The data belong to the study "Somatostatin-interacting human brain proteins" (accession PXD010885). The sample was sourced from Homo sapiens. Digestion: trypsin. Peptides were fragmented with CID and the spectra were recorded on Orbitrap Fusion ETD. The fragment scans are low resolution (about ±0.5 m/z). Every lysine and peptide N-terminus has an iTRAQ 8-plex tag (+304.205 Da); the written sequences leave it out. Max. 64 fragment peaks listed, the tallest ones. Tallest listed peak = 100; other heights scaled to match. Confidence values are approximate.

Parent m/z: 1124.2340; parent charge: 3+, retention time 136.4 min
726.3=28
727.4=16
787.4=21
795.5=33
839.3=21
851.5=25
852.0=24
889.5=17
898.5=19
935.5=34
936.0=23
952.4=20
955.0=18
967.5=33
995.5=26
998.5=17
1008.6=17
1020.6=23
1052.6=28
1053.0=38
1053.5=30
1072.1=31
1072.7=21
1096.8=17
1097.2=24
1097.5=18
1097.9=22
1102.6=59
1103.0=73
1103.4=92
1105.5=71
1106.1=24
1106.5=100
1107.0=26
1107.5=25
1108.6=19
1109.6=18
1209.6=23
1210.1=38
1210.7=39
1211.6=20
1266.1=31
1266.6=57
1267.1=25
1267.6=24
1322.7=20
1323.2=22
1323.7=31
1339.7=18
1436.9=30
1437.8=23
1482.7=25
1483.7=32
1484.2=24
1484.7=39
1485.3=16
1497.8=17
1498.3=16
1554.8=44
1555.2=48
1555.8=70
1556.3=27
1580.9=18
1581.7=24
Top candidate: VLYDAEISQIHQSVTDTNVILSM[Oxidation]DN[Deamidated]SR picked at isotope +1
Posterior probability: 0.90
Modifications: oxidation on M23 and deamidation on N25; Chemical formula: C136[13C]7H233N38[15N]O52S; Matched intensity: 36%; Protein: Keratin, type II cytoskeletal 2 epidermal (KRT2, P35908); Location: 315-341; Protein's organism: Homo sapiens; Neutral mass: 3369.680 Da (M+1 peak); Residues the ladder does not order: L2-D4, A5-E6, I7-Q9, T15-D16, N18-V19, S22-N25, S26-R27
What each peak is: 726.3 [y6], 839.3 [y7], 952.4 [y8], 1266.6 [y11], 1482.7 [y13], 1581.7 [y14], 967.5 [y17^2], 1483.7 [y26^2], 795.5 [b4], 995.5 [b6], 1323.7 [b9], 1436.9 [b10], 787.4 [b11^2], 851.5 [b12^2], 1053.0 [b16^2], 1103.4 [b17^2], 1210.1 [b19^2], 1266.1 [b20^2], 1322.7 [b21^2], 1555.2 [b25^2], 727.4 [y6+i], 1437.8 [b10+i]